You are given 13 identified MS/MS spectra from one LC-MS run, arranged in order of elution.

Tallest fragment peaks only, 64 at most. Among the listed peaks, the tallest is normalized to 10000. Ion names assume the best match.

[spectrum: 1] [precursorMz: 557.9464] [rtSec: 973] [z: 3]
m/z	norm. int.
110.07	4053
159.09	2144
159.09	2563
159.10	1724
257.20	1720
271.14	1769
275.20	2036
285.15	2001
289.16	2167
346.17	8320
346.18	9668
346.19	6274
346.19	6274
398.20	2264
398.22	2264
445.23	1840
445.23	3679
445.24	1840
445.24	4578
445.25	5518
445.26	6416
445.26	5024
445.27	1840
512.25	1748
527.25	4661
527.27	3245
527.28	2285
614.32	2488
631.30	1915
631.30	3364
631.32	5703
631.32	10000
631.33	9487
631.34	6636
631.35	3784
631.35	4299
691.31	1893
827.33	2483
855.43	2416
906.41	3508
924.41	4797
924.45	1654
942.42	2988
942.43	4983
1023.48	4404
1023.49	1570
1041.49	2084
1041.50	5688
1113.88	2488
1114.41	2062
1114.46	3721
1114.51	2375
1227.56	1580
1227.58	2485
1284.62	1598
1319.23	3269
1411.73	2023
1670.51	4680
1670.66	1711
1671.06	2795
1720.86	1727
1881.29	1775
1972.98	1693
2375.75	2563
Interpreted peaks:
| m/z | ion |
|---|---|
| 289.16 | y3 +GRG |
| 346.19 | y4 +G |
| 445.25 | y5 +V |
| 631.33 | y6 +W |
| 398.22 | b3 +LFH |
| 527.27 | b4 +E |
| 942.43 | b9 |
| 1041.50 | b10 +V |
| 1227.58 | b11 +W |
| 924.41 | b9-H2O |
| 1023.49 | b10-H2O |
| 512.25 | b10-H2O(2+) |
| 110.07 | immonium H |
| 159.09 | immonium W |
Proposed sequence: LFHEPGSSSVWVGGRG
Posterior probability: 90%
Modifications: none
Protein: Semaphorin-7A (SEMA7A, O75326)
Taxon: Homo sapiens

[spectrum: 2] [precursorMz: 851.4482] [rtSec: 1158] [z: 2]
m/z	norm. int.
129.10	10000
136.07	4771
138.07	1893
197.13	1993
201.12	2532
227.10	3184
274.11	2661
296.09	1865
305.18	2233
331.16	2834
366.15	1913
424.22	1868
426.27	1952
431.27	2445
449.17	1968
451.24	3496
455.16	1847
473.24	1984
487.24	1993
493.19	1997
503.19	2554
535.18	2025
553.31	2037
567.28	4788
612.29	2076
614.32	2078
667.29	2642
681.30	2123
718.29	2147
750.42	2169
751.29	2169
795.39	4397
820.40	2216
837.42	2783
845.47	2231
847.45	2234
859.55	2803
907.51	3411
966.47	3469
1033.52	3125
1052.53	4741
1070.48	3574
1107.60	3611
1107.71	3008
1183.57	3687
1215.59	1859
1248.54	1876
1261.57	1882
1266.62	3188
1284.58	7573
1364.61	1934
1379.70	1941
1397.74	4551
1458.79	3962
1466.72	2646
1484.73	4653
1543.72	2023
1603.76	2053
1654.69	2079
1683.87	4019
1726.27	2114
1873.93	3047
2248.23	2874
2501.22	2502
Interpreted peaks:
| m/z | ion |
|---|---|
| 305.18 | y3 +SKA |
| 907.51 | y9 |
| 1107.60 | y11 +SL |
| 1458.79 | y14 +STY |
| 331.16 | b3 +KDS |
| 795.39 | b7 |
| 1070.48 | b10 +SST |
| 1183.57 | b11 +L |
| 1484.73 | b14 +TLS |
| 227.10 | b2-NH3 |
| 1266.62 | b12-H2O |
| 1379.70 | b13-H2O |
| 1466.72 | b14-H2O |
| 136.07 | immonium Y |
Proposed sequence: KDSTYSLSSTLTLSKA
Posterior probability: 90%
Modifications: none

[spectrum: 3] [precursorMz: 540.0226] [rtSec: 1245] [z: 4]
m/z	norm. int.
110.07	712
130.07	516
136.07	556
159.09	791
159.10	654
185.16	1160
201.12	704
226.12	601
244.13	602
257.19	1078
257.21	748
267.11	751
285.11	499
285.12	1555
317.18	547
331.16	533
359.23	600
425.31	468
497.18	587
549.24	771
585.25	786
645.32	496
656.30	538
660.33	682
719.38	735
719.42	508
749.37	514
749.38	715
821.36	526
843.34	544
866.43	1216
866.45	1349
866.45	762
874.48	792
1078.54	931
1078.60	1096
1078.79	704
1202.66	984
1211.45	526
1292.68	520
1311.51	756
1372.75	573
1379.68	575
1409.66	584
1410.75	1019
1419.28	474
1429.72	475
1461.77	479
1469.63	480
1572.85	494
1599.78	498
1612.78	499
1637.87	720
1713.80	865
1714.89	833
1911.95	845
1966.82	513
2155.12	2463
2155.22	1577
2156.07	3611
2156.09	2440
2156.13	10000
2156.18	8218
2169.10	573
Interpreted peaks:
| m/z | ion |
|---|---|
| 285.12 | y2 +HE |
| 585.25 | y4 +YH |
| 1410.75 | y11 |
| 749.38 | y12(2+) +S |
| 1612.78 | y13 +D |
| 1713.80 | y14 +T |
| 244.13 | b2 +DK |
| 331.16 | b3 +S |
| 660.33 | b6 +ITD |
| 1202.66 | b11 |
| 1572.85 | b14 +IWA |
| 267.11 | y2-H2O |
| 1292.68 | y10-NH3 |
| 226.12 | b2-H2O |
| 110.07 | immonium H |
| 136.07 | immonium Y |
Proposed sequence: DKSITDSTVRVIWAYHHE
Posterior probability: 99%
Modifications: none
Protein: DBH-like monooxygenase protein 1 (MOXD1, Q6UVY6)
Taxon: Homo sapiens

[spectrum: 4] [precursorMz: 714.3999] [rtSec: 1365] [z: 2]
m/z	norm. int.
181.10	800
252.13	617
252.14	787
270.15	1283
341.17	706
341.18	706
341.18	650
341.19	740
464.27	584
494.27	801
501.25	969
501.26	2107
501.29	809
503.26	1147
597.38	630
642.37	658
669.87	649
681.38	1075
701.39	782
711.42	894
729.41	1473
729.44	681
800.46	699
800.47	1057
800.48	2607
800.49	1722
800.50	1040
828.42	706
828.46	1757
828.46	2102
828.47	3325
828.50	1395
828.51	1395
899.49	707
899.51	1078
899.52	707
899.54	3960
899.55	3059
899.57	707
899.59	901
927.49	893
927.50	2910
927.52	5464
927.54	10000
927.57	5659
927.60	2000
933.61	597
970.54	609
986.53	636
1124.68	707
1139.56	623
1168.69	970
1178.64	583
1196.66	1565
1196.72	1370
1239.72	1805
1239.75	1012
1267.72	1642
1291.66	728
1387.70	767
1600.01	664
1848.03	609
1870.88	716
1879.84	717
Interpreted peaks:
| m/z | ion |
|---|---|
| 501.26 | y6 |
| 642.37 | b6 |
| 729.41 | b7 +S |
| 828.47 | b8 +V |
| 927.54 | b9 +V |
| 464.27 | b9(2+) |
| 1196.66 | b12 +PTA |
| 1267.72 | b13 +A |
| 669.87 | b14(2+) +A |
| 986.53 | y11-H2O |
| 800.48 | a8 |
| 899.54 | a9 |
| 1239.72 | a13 |
| 341.18 | internal-PTAA |
Proposed sequence: ARPVAFSVVPTAAAA
Posterior probability: 99%
Modifications: none
Protein: Complement C4-A (C4A, P0C0L4)
Taxon: Homo sapiens

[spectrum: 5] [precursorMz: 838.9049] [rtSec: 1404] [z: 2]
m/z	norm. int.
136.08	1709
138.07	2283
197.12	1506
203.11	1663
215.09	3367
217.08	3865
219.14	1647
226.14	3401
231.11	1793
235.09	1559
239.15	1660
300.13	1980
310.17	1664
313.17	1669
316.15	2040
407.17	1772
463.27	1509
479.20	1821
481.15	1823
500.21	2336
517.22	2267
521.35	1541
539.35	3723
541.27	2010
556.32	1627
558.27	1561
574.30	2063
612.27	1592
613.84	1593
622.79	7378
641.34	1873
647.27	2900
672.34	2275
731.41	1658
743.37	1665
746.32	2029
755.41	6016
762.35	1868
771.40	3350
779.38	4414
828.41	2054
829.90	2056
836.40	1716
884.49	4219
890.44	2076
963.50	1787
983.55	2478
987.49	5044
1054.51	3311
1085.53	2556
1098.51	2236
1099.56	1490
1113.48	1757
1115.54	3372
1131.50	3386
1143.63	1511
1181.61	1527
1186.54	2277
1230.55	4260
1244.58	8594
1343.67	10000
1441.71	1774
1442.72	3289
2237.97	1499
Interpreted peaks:
| m/z | ion |
|---|---|
| 235.09 | y2 +DT |
| 539.35 | b5 |
| 884.49 | b8 +SEE |
| 987.49 | b9 +C |
| 1115.54 | b10 +Q |
| 558.27 | b10(2+) |
| 1244.58 | b11 +E |
| 622.79 | b11(2+) |
| 1343.67 | b12 +V |
| 672.34 | b12(2+) |
| 1442.72 | b13 +V |
| 779.38 | b14(2+) +D |
| 217.08 | y2-H2O |
| 316.15 | y3-H2O |
| 521.35 | b5-H2O |
| 1098.51 | b10-NH3 |
| 829.90 | parent-H2O(2+) |
Proposed sequence: LPKSLSEECQEVVDT
Posterior probability: 99%
Modifications: none
Protein: Prosaposin (PSAP, P07602)
Taxon: Homo sapiens

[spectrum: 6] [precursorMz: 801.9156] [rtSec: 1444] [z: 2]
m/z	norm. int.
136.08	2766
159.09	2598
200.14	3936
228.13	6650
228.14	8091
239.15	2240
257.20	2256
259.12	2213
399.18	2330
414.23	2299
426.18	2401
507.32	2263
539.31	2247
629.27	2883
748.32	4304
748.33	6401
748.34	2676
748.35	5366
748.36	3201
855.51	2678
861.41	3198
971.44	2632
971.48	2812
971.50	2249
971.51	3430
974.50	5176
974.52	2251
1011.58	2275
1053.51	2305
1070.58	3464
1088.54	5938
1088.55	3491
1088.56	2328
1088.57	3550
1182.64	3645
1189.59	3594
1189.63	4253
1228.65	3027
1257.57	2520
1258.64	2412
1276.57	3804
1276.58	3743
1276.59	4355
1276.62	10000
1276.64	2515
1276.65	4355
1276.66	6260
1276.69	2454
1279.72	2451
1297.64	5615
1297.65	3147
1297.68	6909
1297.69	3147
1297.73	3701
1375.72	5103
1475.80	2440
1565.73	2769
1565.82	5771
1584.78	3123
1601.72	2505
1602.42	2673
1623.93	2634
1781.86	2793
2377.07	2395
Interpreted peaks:
| m/z | ion |
|---|---|
| 748.34 | y6 |
| 861.41 | y7 +I |
| 974.50 | y8 +L |
| 1088.55 | y9 +N |
| 1189.59 | y10 +T |
| 1276.64 | y11 +S |
| 1375.72 | y12 +V |
| 414.23 | b5 |
| 855.51 | b9 |
| 1011.58 | b10 +R |
| 1182.64 | b12 +NG |
| 1297.69 | b13 +D |
| 1258.64 | y11-H2O |
| 200.14 | a3 |
Proposed sequence: AGVVSTNLIRNGDWT
Posterior probability: 99%
Modifications: none
Protein: HLA class II histocompatibility antigen, DP beta 1 chain (HLA-DPB1, P04440)
Taxon: Homo sapiens

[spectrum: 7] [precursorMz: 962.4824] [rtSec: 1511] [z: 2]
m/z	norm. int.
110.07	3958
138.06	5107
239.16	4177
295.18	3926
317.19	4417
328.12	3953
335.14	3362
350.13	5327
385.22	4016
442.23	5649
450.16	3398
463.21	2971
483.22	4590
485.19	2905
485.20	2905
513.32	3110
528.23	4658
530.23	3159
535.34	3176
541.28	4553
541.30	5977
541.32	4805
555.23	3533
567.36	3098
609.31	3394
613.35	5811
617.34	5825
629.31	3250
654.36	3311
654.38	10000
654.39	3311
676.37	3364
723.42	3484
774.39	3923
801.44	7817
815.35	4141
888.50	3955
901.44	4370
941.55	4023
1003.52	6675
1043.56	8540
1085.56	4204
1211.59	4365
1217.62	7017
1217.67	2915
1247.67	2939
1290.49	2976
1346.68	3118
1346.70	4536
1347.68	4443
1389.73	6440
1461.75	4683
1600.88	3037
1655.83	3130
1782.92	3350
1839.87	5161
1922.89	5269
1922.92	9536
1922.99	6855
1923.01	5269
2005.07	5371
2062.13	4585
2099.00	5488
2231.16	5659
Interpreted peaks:
| m/z | ion |
|---|---|
| 442.23 | b4 |
| 541.30 | b5 +V |
| 654.38 | b6 +I |
| 801.44 | b7 +F |
| 1003.52 | b9 +SD |
| 1217.62 | b11 +IT |
| 1346.68 | b12 +E |
| 774.39 | b14(2+) +NS |
| 295.18 | b3-H2O |
| 901.44 | b17-NH3(2+) |
| 1347.68 | b12 isotope |
Proposed sequence: SPKEVIFSDITENSATVS
Posterior probability: 90%
Modifications: none
Protein: Tenascin (TNC, P24821)
Taxon: Homo sapiens

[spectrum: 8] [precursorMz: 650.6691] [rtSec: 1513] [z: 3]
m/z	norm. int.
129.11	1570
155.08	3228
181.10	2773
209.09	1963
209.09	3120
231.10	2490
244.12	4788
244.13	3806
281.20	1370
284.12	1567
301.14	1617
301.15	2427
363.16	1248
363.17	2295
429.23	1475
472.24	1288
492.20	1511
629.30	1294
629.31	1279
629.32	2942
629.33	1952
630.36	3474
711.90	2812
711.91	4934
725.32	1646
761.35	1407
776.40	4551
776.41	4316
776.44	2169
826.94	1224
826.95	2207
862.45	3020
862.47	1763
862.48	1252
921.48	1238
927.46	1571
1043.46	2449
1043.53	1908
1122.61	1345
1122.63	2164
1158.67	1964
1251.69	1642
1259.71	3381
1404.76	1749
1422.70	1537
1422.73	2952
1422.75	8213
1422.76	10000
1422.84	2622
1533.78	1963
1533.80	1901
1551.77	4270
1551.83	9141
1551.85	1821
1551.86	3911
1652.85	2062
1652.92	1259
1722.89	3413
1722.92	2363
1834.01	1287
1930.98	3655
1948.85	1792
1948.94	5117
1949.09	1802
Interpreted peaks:
| m/z | ion |
|---|---|
| 244.13 | y2 +PQ |
| 301.15 | y3 +G |
| 629.32 | y6 +AEK |
| 776.40 | y7 +F |
| 1158.67 | y10 +LRI |
| 1259.71 | y11 +T |
| 630.36 | y11(2+) |
| 1422.76 | y12 +Y |
| 711.90 | y12(2+) |
| 1551.83 | y13 +E |
| 776.41 | y13(2+) |
| 1652.85 | y14 +T |
| 826.94 | y14(2+) |
| 862.45 | y15(2+) +A |
| 284.12 | y3-NH3 |
| 1404.76 | y12-H2O |
| 1533.80 | y13-H2O |
| 209.09 | b2-H2O |
| 1043.53 | b9-H2O |
Proposed sequence: EPATEYTLRIFAEKGPQ
Posterior probability: 99%
Modifications: none
Protein: Tenascin (TNC, P24821)
Taxon: Homo sapiens

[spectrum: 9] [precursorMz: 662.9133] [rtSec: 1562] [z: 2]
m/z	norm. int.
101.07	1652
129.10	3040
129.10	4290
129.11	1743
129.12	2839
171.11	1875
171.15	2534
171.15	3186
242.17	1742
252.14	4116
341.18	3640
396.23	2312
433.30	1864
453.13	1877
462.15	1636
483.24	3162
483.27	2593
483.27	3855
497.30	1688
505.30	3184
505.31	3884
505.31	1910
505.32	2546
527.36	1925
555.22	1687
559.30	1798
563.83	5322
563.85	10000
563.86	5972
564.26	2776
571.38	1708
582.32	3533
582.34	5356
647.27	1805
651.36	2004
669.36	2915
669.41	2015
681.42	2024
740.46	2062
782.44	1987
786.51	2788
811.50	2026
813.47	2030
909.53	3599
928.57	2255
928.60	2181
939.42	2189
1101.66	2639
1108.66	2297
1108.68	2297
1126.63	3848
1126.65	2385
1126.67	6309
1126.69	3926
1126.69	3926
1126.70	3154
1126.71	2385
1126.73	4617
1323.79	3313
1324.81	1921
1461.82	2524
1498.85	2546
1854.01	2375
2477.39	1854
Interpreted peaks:
| m/z | ion |
|---|---|
| 786.51 | y8 |
| 1126.69 | y12 |
| 563.85 | y12(2+) |
| 1108.68 | b12 |
| 527.36 | y5-H2O |
| 171.15 | a2 |
Proposed sequence: VVPTAAAAVSLKVV
Posterior probability: 90%
Modifications: none
Protein: Complement C4-A (C4A, P0C0L4)
Taxon: Homo sapiens

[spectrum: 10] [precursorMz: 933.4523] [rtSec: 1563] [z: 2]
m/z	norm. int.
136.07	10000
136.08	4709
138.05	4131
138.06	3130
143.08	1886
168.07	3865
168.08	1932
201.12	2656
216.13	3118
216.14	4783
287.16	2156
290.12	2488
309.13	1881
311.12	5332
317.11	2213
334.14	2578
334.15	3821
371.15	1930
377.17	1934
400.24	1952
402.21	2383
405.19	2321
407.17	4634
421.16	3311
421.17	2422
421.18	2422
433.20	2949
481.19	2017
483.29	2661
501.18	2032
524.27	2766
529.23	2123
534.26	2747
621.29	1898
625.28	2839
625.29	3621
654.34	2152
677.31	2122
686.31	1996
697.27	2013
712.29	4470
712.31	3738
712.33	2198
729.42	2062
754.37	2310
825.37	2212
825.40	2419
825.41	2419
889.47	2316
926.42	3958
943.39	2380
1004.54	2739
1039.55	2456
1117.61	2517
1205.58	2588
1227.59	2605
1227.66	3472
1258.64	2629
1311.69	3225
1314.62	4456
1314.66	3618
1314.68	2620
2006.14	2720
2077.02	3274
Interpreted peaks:
| m/z | ion |
|---|---|
| 311.12 | y2 +YE |
| 625.28 | y5 +KAD |
| 712.31 | y6 +S |
| 825.40 | y7 +L |
| 1039.55 | y9 +LT |
| 1227.59 | y11 +ST |
| 1314.66 | y12 +S |
| 334.14 | b3-H2O |
| 421.17 | b4-H2O |
| 534.26 | b5-H2O |
| 621.29 | b6-H2O |
| 136.07 | immonium Y |
Proposed sequence: STYSLSSTLTLSKADYE
Posterior probability: 90%
Modifications: none

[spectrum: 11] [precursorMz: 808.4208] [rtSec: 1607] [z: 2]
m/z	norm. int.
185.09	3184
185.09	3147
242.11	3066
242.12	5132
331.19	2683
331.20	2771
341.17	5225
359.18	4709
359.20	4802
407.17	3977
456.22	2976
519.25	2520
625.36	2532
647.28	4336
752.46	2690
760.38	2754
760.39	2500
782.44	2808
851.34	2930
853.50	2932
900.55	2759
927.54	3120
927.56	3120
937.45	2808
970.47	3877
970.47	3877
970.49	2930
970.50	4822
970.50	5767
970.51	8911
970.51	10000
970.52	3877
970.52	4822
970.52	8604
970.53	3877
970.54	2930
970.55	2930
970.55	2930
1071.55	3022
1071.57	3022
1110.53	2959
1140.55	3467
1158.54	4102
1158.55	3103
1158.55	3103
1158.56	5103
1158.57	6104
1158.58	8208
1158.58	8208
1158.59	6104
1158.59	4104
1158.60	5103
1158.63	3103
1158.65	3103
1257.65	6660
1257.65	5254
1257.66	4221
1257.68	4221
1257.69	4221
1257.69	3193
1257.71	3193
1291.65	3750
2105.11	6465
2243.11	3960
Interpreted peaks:
| m/z | ion |
|---|---|
| 647.28 | y5 |
| 760.38 | y6 +I |
| 970.51 | y8 +PL |
| 1071.55 | y9 +T |
| 1158.59 | y10 +S |
| 1257.66 | y11 +V |
| 359.20 | b4 |
| 185.09 | b2-H2O |
| 242.12 | b3-H2O |
| 331.20 | a4 |
Proposed sequence: TTGVVSTPLIRNGDW
Posterior probability: 90%
Modifications: none
Protein: HLA class II histocompatibility antigen, DQ beta 1 chain (HLA-DQB1, P01920)
Taxon: Homo sapiens

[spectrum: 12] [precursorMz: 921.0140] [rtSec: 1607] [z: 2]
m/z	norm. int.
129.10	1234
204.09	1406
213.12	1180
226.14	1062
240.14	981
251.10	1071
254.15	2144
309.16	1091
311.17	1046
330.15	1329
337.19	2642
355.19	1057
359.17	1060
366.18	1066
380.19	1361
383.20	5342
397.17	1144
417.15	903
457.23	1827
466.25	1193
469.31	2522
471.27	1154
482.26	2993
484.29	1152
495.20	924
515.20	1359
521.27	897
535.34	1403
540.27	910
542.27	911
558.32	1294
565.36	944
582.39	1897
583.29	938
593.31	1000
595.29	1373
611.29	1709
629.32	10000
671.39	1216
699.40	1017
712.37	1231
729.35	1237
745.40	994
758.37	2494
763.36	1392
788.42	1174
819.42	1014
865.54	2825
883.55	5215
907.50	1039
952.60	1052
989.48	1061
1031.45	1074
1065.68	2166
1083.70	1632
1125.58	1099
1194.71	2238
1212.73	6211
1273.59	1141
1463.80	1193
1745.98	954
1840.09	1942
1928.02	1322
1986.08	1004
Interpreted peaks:
| m/z | ion |
|---|---|
| 629.32 | y6 |
| 758.37 | y7 +E |
| 469.31 | b4 |
| 582.39 | b5 +I |
| 883.55 | b8 +TSI |
| 1083.70 | b10 +SI |
| 1212.73 | b11 +E |
| 457.23 | y4-H2O |
| 865.54 | b8-H2O |
| 1065.68 | b10-H2O |
| 1194.71 | b11-H2O |
| 254.15 | internal-PGV |
| 383.20 | internal-EPGV |
| 482.26 | internal-PGVEV |
Proposed sequence: IVKQITSISIEPGVEVE
Posterior probability: 90%
Modifications: none
Protein: Small ribosomal subunit protein uS10 (RPS20, P60866)
Taxon: Homo sapiens

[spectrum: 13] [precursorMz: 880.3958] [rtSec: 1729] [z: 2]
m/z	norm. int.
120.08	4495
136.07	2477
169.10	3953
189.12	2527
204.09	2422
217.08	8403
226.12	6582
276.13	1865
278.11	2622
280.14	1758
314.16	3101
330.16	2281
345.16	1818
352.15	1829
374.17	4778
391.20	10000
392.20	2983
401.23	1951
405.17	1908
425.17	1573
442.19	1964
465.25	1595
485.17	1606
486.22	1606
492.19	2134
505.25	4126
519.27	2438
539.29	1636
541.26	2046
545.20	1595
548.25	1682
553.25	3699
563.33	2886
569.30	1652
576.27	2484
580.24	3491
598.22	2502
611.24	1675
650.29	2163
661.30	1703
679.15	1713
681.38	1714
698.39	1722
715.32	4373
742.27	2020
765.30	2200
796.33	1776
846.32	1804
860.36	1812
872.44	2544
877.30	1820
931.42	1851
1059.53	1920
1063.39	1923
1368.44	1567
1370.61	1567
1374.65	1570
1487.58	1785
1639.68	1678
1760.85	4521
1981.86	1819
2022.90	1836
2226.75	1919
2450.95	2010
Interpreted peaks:
| m/z | ion |
|---|---|
| 391.20 | y3 +PQF |
| 505.25 | y4 +N |
| 217.08 | b2 +SE |
| 330.16 | b3 +L |
| 796.33 | b7 |
| 374.17 | y3-NH3 |
| 576.27 | b5-H2O |
| 352.15 | internal-YTS |
| 120.08 | immonium F |
| 136.07 | immonium Y |
Proposed sequence: SELYTSDTVMQNPQF
Posterior probability: 90%
Modifications: none
Protein: Semaphorin-7A (SEMA7A, O75326)
Taxon: Homo sapiens

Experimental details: Sample from Homo sapiens. The sample: run type: fraction series; strain: IHW09052; material: HLA-homozygous B lymphoblastoid cells; medium: RPMI with 15% fetal bovine serum and sodium pyruvate; extract: HLA-DQ-bound peptides (SPVL3 antibody affinity eluate); fraction: RP-HPLC fraction 22. Digestion protocol: none (no protease). What were the spectra measured on? TripleTOF 5600.